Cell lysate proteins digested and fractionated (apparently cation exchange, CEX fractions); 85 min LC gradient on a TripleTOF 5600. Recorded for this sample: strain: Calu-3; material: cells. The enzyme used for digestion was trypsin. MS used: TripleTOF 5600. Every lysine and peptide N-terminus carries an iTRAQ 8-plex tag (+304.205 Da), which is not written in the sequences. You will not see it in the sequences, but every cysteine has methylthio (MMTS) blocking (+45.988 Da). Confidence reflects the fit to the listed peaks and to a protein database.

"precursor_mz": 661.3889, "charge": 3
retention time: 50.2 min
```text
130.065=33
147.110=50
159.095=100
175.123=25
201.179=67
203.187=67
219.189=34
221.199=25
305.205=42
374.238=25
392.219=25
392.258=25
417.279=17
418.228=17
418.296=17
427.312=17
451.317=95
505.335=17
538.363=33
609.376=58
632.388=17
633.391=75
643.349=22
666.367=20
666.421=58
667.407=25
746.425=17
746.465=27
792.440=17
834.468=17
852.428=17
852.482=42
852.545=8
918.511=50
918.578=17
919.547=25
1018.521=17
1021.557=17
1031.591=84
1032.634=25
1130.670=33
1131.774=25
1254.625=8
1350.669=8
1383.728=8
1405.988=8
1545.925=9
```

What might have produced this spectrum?
SIQLDGLVWGASK [high]

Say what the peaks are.
451.317  y1
609.376  y3
666.421  y4
852.482  y5
505.335  b2
633.391  b3
746.465  b4
918.511  b6
1031.591  b7
1130.670  b8
834.468  y5-H2O
418.228  y5-NH3++